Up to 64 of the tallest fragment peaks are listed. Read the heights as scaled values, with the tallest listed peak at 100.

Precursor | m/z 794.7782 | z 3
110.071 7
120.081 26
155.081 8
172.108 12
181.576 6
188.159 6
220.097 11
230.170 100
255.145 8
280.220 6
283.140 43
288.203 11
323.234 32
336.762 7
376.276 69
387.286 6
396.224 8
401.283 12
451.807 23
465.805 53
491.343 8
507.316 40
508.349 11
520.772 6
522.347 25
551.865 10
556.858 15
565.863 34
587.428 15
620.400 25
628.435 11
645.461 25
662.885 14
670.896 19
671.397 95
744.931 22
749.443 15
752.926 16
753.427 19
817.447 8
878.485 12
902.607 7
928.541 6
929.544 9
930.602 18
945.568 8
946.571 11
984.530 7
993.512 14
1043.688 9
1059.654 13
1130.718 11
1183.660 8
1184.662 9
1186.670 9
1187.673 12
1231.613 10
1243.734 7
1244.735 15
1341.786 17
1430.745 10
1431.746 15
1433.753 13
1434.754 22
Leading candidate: [+229.1629]-K[+229.1629]LTELSMQDEELMK[+229.1629]
Confidence: 0.99
Other contenders: n/a
Modified residues: a TMT 6/10/11-plex tag on the N-terminus, a TMT 6/10/11-plex tag on K1 and a TMT 6/10/11-plex tag on K14
Mass error: -1.1 ppm
Bonds covered: 11 of 13
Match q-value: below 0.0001
Protein match: Mitochondrial import inner membrane translocase subunit Tim10 (Timm10, P62073)
Protein positions: 68-81
Protein's organism: Mus musculus
Measured neutral mass: 2381.313 Da
Identified fragments: [(230.170, "whole tag"), (376.276, "y1"), (465.805, "b4++"), (507.316, "y2"), (565.863, "b6++"), (620.400, "y3"), (522.347, "b5++"), (753.427, "b9++ isotope"), (930.602, "b4"), (752.926, "b9++"), (1244.735, "b7-NH3"), (587.428, "b1"), (556.858, "b6-H2O++"), (749.443, "y4"), (993.512, "y6"), (401.283, "b3++"), (878.485, "y5"), (1130.718, "b6"), (1043.688, "b5"), (817.447, "b10++"), (902.607, "a4")]

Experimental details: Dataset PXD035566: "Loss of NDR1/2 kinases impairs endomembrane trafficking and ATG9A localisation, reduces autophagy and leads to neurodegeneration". Species of origin: Mus musculus. Experimental condition: strain: C57BL/6J background; material: hippocampus; time: postnatal day 20; extract: total proteome (phospho-enrichment flow-through), high-pH reversed-phase fraction; tmt mix: 5 control and 5 Ndr1/2 double knockout hippocampi; fraction: high-pH fraction 4. Enzyme used for proteolysis: trypsin. The instrument was Orbitrap Eclipse, and the fragmentation method was HCD.